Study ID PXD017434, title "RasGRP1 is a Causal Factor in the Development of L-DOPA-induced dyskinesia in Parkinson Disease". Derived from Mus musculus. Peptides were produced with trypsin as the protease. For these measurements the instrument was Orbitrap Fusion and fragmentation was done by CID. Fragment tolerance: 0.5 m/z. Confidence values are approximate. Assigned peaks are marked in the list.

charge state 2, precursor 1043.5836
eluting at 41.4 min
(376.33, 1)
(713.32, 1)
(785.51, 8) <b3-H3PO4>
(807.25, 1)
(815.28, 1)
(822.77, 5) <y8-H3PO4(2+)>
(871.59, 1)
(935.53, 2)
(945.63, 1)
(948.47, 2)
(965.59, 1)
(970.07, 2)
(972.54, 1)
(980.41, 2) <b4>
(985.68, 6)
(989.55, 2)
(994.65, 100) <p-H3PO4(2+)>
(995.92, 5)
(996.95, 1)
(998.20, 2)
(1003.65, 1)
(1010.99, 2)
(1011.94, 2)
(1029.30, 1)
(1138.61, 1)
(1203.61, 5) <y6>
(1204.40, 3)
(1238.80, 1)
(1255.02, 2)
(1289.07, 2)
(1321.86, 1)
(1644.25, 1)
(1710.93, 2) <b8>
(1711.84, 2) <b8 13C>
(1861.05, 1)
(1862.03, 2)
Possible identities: {"(tmt)-DK(tmt)T(ph)PEEK(tmt)DK(tmt)": "99%"}
Calculated mass: 2085.1530 Da
Error: -0.2 ppm
Share of listed intensity explained: 71%
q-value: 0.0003
Species: Mus musculus
Neutral mass: 2085.153 Da
Order not fixed by the main ion series: D1-T3, E5-D8